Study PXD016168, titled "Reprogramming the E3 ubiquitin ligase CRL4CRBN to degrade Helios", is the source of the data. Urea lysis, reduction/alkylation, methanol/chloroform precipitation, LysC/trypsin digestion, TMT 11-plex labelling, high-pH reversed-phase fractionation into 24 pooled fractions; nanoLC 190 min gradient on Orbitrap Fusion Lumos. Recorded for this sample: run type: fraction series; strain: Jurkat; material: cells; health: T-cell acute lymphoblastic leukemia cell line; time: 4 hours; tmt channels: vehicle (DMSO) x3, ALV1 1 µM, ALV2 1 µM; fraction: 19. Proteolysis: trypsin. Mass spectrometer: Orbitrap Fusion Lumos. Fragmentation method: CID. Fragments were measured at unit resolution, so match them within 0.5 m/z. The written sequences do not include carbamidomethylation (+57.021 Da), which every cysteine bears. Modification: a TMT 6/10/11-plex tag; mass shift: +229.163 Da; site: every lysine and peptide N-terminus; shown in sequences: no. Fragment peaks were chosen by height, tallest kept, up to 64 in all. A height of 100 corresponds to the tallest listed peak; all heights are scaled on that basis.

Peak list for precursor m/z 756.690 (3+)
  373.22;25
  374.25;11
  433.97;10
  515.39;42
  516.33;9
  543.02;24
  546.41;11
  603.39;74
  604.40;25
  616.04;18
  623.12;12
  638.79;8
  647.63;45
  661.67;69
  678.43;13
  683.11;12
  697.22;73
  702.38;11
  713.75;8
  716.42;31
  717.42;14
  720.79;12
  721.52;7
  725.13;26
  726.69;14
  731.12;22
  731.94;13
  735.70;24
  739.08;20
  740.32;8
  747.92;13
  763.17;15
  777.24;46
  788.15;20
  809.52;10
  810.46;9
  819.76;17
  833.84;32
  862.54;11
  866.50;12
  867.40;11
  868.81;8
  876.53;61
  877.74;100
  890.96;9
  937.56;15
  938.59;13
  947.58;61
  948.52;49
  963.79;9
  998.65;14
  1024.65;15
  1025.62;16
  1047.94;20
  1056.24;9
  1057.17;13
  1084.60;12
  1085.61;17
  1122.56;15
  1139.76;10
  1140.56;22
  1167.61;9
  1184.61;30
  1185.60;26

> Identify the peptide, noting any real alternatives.
- LGDYMGASCHACIGGTNVR	99%

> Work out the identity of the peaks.
515.39 (b3), 516.33 (b3 M+1), 543.02 (y10^2), 546.41 (y5), 603.39 (y6), 604.40 (y6 M+1), 623.12 (y11^2), 661.67 (b10^2), 678.43 (b4), 697.22 (b11^2), 716.42 (y7), 717.42 (y7 M+1), 721.52 (y14-H2O^2), 777.24 (b12^2), 809.52 (b5), 833.84 (b13^2), 866.50 (b6), 876.53 (y8), 877.74 (y16^2), 937.56 (b7), 947.58 (y9), 963.79 (y18^2), 1024.65 (b8), 1084.60 (y10), 1184.61 (b9), 1185.60 (b9 M+1)